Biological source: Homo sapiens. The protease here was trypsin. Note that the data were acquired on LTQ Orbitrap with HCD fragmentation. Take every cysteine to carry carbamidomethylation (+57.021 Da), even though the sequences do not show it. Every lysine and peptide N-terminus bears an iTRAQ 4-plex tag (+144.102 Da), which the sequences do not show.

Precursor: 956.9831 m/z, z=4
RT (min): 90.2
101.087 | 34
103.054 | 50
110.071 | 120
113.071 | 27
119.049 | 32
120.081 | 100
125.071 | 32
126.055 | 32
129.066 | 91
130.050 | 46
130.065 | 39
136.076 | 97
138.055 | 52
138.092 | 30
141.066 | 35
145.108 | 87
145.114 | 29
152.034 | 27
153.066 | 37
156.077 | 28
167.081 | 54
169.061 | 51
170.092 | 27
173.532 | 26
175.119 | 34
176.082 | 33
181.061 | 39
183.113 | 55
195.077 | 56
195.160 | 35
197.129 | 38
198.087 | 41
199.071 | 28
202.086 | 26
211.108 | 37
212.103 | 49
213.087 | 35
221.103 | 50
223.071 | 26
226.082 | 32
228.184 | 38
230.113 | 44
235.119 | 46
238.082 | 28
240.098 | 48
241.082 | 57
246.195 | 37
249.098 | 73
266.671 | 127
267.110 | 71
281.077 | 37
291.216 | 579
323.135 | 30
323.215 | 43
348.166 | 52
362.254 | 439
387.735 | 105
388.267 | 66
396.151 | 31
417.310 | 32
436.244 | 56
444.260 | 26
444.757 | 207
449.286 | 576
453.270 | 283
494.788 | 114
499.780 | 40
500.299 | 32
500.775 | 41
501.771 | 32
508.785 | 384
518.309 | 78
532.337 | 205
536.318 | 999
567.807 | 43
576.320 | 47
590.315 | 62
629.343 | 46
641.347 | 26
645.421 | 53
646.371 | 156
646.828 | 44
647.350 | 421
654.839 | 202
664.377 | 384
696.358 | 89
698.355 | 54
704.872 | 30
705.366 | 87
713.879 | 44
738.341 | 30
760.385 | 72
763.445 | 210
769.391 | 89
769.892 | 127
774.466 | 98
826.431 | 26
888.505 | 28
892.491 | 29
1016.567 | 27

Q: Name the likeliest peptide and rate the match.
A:
1. KDIENQYETQITQIEHEVSSSGQEVQSSAK (99%)

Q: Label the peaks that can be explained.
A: 291.22 y1, 362.25 y2, 449.29 y3, 536.32 y4, 664.38 y5, 763.45 y6, 892.49 y7, 417.31 b1, 532.34 b2, 266.67 b2^2, 645.42 b3, 323.22 b3^2, 774.47 b4, 387.74 b4^2, 888.51 b5, 444.76 b5^2, 1016.57 b6, 508.79 b6^2, 590.32 b7^2, 654.84 b8^2, 705.37 b9^2, 769.39 b10^2, 518.31 y4-H2O, 646.37 y5-H2O, 647.35 y5-NH3, 501.77 y8-H2O^2, 436.24 b5-NH3^2, 499.78 b6-H2O^2, 696.36 b9-H2O^2, 760.39 b10-H2O^2, 212.10 internal-TQ-H2O, 230.11 internal-TQ, 249.10 internal-EH-H2O, 267.11 internal-EH, 396.15 internal-EHE, 110.07 imm. H, 136.08 imm. Y, 145.11 whole tag, 769.89 b10^2 iso1

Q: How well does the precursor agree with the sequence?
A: Theoretical m/z = 956.9842, thus error = -1.2 ppm.

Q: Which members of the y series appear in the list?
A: y1, y2, y3, y4, y5, y6 and y7.